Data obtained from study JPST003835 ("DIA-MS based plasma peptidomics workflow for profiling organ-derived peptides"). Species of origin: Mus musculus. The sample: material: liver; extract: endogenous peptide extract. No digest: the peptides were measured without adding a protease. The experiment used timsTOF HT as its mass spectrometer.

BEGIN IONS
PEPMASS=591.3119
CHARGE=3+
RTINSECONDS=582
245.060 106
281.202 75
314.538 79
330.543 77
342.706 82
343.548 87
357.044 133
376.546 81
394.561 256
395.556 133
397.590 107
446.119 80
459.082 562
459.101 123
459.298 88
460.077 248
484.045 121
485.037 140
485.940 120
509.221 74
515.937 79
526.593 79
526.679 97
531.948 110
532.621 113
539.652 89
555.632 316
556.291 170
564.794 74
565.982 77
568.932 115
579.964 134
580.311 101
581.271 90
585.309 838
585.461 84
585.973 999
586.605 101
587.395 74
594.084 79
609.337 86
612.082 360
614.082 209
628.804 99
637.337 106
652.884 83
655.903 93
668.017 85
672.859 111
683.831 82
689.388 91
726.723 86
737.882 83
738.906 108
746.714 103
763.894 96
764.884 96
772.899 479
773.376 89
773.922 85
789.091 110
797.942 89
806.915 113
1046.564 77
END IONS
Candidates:
1. QVAEGNKEDVDKAVKAA, 90%
Mods: none; Calculated monoisotopic mass: 1770.9112 Da; Intensity explained: 20%; Cleavages seen: 4 of 16; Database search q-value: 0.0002; Source protein: Aldehyde dehydrogenase, mitochondrial (Aldh2, P47738); Position in protein: 69-85; Neutral mass: 1770.914 Da
Fragment assignments:
585.31	parent-H2O(3+)
772.90	y15(2+)
672.86	y13(2+)
763.89	y15-H2O(2+)
581.27	b6-H2O
459.30	y5
342.71	y7-H2O(2+)
683.83	b13-H2O(2+)
587.40	y6